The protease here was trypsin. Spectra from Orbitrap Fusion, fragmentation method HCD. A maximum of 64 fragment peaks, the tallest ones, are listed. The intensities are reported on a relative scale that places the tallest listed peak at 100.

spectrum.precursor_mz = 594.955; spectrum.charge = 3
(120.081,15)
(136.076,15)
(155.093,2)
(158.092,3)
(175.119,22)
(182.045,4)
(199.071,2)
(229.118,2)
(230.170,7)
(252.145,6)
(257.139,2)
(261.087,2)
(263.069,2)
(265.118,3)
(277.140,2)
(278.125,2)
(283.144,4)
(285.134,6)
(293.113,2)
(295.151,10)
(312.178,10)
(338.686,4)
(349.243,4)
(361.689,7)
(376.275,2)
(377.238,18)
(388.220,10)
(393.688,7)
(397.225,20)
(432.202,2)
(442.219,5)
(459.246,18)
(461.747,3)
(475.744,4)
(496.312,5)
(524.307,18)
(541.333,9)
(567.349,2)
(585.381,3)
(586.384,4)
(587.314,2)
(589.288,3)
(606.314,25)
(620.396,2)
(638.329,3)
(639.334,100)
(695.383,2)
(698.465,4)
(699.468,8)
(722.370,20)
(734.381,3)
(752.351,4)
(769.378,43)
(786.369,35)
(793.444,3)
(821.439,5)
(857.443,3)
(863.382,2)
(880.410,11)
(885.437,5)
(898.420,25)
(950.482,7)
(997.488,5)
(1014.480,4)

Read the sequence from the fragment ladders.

For the precursor at m/z 594.955 in charge state 3+, the neutral mass is 1781.843 Da.

y series, read from the C-terminus, beginning at water plus a proton (19.018):
y1 175.119: +156.101 = R
y2 312.178: +137.059 = H
y3 459.246: +147.068 = F
y4 606.314: +147.068 = F
y5 769.378: +163.064 = Y
y6 898.420: +129.042 = E
y7 997.488: +99.068 = V
Going from the last y ion to the whole peptide (MH+): 785.36 = a gap, left open

b fragments, read from the N-terminus, starting with one proton (1.007):
b1 377.238: +376.231 = F with the terminal +229.16
b2 524.307: +147.069 = F
b3 639.334: +115.027 = D
b4 786.369: +147.035 = M(+15.99)
b5 885.437: +99.068 = V
b6 1014.480: +129.043 = E

Peptide match [+229.1629]-FFDM[+15.9949]VEYFFHR; calc. mass 1781.844 Da.

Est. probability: 99%
Fragment ions: 639.334 b3 | 769.378 y5 | 786.369 b4 | 898.420 y6 | 606.314 y4 | 175.119 y1 | 722.370 b4-64 | 459.246 y3 | 377.238 b1 | 524.307 b2 | 120.081 F immonium | 136.076 Y immonium | 880.410 y6-18 | 312.178 y2 | 295.151 y2-17 | 230.170 cleaved tag | 950.482 b6-64 | 285.134 int FH | 997.488 y7 | 885.437 b5 | 821.439 b5-64 | 442.219 y3-17 | 496.312 a2 | 752.351 y5-17 | 349.243 a1 | 1014.480 b6 | 265.118 int EY-28 | 857.443 a5 | 158.092 y1-17 | 257.139 int FH-28 | 432.202 int FFH | 263.069 int DM[+15.9949] | 229.118 int VE | 293.113 int EY